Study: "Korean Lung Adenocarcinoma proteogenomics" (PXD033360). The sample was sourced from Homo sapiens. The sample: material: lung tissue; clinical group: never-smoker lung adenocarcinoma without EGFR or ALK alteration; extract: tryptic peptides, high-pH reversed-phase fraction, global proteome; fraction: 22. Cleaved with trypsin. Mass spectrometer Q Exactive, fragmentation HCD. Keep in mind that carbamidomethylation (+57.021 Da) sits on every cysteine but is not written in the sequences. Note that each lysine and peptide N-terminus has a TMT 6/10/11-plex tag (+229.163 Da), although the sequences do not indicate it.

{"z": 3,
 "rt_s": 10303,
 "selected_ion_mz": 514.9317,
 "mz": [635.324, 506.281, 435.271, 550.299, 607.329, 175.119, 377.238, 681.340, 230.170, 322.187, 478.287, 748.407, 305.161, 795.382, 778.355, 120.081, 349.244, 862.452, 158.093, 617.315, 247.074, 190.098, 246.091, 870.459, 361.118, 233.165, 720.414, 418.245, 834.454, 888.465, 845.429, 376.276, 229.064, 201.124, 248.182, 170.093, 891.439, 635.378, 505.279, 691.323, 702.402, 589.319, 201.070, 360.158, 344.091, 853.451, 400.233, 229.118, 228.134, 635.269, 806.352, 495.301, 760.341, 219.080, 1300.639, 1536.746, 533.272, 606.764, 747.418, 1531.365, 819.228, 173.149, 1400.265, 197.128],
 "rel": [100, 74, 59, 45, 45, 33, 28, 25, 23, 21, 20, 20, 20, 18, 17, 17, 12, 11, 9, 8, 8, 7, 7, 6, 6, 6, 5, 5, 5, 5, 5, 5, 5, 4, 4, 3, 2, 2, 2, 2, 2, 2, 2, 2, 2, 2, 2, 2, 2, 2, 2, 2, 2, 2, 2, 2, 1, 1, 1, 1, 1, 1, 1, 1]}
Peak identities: 175.119 -> y1+ | 322.187 -> y2+ | 435.271 -> y3+ | 550.299 -> y4+ | 681.340 -> y5+ | 795.382 -> y6+ | 377.238 -> b1+ | 506.281 -> b2+ | 635.324 -> b3+ | 748.407 -> b4+ | 862.452 -> b5+ | 158.093 -> y1-NH3+ | 305.161 -> y2-NH3+ | 418.245 -> y3-NH3+ | 533.272 -> y4-NH3+ | 778.355 -> y6-NH3+ | 891.439 -> y7-NH3+ | 617.315 -> b3-H2O+ | 845.429 -> b5-NH3+ | 349.244 -> a1+ | 478.287 -> a2+ | 607.329 -> a3+ | 720.414 -> a4+ | 834.454 -> a5+ | 201.124 -> DL-CO internal | 219.080 -> MD-CO internal | 228.134 -> LN internal | 229.118 -> DL internal | 246.091 -> NM internal | 247.074 -> MD internal | 360.158 -> MDL internal | 361.118 -> NMD internal | 120.081 -> imm(F) | 230.170 -> whole tag
Putative IDs:
- FEELNMDLFR, probability 99%
Theoretical neutral mass: 1541.7751 Da
Error: -1.2 ppm
Intensity explained: 89%
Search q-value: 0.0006
Source protein: Endoplasmic reticulum chaperone BiP (HSPA5, P11021)
Taxon: Homo sapiens
Observed mass: 1541.773 Da
Order not fixed by the main ion series: none